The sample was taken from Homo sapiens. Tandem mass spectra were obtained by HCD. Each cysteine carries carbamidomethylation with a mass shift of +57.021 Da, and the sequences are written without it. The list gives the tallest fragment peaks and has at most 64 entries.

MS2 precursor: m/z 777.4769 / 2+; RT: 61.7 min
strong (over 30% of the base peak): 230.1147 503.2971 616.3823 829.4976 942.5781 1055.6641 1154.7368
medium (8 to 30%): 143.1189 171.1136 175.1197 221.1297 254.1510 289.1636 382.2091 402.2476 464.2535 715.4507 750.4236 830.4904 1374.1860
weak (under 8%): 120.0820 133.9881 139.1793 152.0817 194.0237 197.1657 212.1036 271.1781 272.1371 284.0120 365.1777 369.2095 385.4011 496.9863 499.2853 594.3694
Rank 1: GLTQVLLNVLTLNR, probability 99%
Elemental formula: C69H124N20O20 | Theoretical neutral mass: 1552.9301 Da | Mass error: +5.9 ppm | Intensity explained: 81% | Bond coverage: 11 of 13 | Protein: Glutathione hydrolase 7 (GGT7, Q9UJ14) | Protein positions: 572-585 | Observed mass: 1552.939 Da
Annotated peaks:
* 143.1189 = a(2)
* 171.1136 = b(2)
* 175.1197 = y(1)
* 212.1036 = TQ-H2O internal
* 230.1147 = TQ internal
* 254.1510 = b(3)-H2O
* 272.1371 = y(2)-NH3
* 289.1636 = y(2)
* 382.2091 = b(4)-H2O
* 402.2476 = y(3)
* 499.2853 = b(5)
* 503.2971 = y(4)
* 594.3694 = b(6)-H2O
* 616.3823 = y(5)
* 715.4507 = y(6)
* 829.4976 = y(7)
* 942.5781 = y(8)
* 1055.6641 = y(9)
* 1154.7368 = y(10)